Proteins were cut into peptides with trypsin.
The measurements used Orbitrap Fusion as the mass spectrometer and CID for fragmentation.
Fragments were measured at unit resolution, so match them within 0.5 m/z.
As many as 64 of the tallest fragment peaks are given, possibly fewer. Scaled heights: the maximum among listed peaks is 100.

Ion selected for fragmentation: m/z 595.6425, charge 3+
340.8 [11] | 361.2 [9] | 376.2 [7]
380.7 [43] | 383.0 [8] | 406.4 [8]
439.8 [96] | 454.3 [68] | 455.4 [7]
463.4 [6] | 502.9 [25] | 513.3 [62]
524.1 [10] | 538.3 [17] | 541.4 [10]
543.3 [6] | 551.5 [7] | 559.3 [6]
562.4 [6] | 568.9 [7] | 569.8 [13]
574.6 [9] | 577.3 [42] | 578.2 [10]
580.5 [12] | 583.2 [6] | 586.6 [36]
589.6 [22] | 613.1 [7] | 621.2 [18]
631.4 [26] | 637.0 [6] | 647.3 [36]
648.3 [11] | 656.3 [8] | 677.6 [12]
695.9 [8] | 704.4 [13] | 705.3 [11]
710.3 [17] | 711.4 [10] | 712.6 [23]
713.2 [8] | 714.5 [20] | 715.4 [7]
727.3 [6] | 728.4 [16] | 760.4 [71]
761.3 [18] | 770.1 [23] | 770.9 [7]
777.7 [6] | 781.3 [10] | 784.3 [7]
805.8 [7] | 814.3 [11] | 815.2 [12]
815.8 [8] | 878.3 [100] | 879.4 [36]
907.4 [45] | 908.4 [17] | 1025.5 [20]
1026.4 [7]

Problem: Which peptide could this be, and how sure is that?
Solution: (+229.16)-C(+57.02)ASVIFPAWYWR
Certainty: very strong, 99%

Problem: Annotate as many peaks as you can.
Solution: 878.3 y_6 | 439.8 y_6²⁺ | 760.4 b_5 | 454.3 b_6²⁺ | 513.3 y_7²⁺ | 907.4 b_6 | 380.7 b_5²⁺ | 647.3 b_4 | 879.4 y_6+i | 631.4 b_9²⁺ | 502.9 b_7²⁺ | 589.6 precursor-H2O³⁺ | 1025.5 y_7 | 761.3 b_5+i | 908.4 b_6+i | 538.3 b_8²⁺ | 710.3 y_4 | 569.8 y_8²⁺ | 648.3 b_4+i | 781.3 y_5 | 524.1 y_3 | 361.2 y_2 | 805.8 b_11²⁺ | 1026.4 y_7+i

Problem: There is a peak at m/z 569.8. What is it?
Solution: Identity of m/z 569.8: y_8²⁺ - the last 8 residues (IFPAWYWR), charge 2+.

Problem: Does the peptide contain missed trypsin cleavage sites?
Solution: Zero missed sites.

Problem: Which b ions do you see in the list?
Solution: b4, b5, b6, b7, b8, b9 and b11.

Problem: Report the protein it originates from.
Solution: Mas-related G-protein coupled receptor member F (MRGPRF, Q96AM1), residues 142 to 153.